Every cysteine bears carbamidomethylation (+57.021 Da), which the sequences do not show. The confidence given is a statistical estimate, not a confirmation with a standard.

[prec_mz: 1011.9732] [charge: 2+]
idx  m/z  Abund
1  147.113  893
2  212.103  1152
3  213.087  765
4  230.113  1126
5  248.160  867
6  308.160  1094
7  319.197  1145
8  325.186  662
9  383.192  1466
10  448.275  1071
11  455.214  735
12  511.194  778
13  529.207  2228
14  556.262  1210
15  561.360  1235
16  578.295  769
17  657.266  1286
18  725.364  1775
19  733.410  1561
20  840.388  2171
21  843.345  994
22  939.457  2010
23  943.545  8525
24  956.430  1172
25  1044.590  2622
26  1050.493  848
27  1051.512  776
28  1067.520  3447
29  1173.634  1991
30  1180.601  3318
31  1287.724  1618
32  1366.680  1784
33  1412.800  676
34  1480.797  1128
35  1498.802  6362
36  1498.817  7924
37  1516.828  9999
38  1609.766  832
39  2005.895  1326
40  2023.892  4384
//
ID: MN(-nh3)GKDQWIQVDFMQTAK [likely, 70%]
Peak identities: {"y9": 1067.52, "y10": 1180.60, "b5": 529.21, "y7": 840.39, "y8": 939.46, "y11": 1366.68, "y6": 725.36, "b6": 657.27, "b8": 956.43, "y3": 319.20, "b7": 843.35, "y1": 147.11, "y9-NH3": 1050.49, "y13": 1609.77, "b5-H2O": 511.19, "y5": 578.30}

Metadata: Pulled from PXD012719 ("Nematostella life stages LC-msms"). Source organism: Nematostella vectensis. Proteolytic enzyme: trypsin. Run on Q Exactive. Peaks come from MaxQuant's processed lists, in which most multiply charged fragments are given as 1+.